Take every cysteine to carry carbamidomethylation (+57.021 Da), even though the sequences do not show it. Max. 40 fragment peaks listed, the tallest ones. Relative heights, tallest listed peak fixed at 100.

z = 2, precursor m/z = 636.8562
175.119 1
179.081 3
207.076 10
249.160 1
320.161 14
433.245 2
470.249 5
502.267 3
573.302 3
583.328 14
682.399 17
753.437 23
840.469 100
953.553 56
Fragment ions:
175.119  y1
179.081  a1
207.076  b1
320.161  b2
433.245  b3
470.249  y4
502.267  b4-H2O
573.302  b5-H2O
583.328  y5
682.399  y6
753.437  y7
840.469  y8
953.553  y9
Peptide candidates: {"(carb)-YLLSAVLTGHR": "strong"}
Mods: carbamylation on the N-terminus | Molecular formula: C57H93N17O16 | Calculated monoisotopic mass: 1271.6986 Da | Error: -0.6 ppm | Bond coverage: 8 of 10 | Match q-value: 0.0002 | Protein: EMILIN-1 (EMILIN1, Q9Y6C2) | Taxon: Homo sapiens | Precursor neutral mass: 1271.698 Da

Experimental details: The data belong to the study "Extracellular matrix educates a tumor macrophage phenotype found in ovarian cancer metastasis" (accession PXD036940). The sample was prepared from Homo sapiens. Sample conditions: clinical group: ovarian cancer metastasis; extract: ECM enrichment, urea solubilization, trypsin digest. The digestion used trypsin. The mass spectrometer used for acquisition was Q Exactive.